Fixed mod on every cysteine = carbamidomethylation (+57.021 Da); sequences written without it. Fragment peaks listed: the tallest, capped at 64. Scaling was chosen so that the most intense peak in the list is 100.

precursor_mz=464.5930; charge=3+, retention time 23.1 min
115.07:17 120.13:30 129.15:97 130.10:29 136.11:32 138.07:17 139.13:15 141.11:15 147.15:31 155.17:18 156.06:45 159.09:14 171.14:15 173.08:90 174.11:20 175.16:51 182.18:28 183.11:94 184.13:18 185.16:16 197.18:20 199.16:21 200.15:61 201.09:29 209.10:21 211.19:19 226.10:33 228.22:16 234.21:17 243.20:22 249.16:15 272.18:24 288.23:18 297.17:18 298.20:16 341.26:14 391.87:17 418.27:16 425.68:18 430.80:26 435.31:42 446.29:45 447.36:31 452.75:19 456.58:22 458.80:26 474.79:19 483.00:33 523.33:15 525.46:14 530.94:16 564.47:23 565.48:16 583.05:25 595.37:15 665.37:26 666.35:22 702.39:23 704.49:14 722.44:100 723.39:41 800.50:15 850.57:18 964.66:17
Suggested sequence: QVSINKGTEFIR (0.99)
Mods: none
Mass error: +0.2 ppm
Matched intensity: 33%
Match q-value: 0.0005
Source protein: Flagellar L-ring protein (flgH, P57425)
Marked peaks:
m/z 722.44: y6
m/z 200.15: a2
m/z 175.16: y1
m/z 435.31: y3
m/z 723.39: y6 isotope
m/z 483.00: y8 2+
m/z 120.13: immonium F
m/z 458.80: prec-H2O 3+
m/z 665.37: y5
m/z 583.05: y10 2+
m/z 564.47: y4
m/z 425.68: y7 2+
m/z 297.17: b3-H2O
m/z 288.23: y2
m/z 850.57: y7
m/z 964.66: y8
m/z 418.27: y3-NH3
m/z 228.22: b2

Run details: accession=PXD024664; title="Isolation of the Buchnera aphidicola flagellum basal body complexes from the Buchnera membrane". Sample origin: Buchnera aphidicola str. APS (Acyrthosiphon pisum). Tests a procedure to isolate flagellum basal body complexes from the membrane of the aphid endosymbiont Buchnera aphidicola. Samples were taken at five successive purification steps (lysate, pH 10, first spin, third spin, final pellet) and analysed by proteomics to follow the enrichment of flagellum-related proteins. Conditions of this sample: strain: APS (symbiont of Acyrthosiphon pisum); material: Buchnera cells isolated from pea aphids; host: Acyrthosiphon pisum line LSR1, 4th instar. Protease for the digest: trypsin. The data come from Orbitrap Fusion. Expect fragment mass errors of up to 0.5 m/z.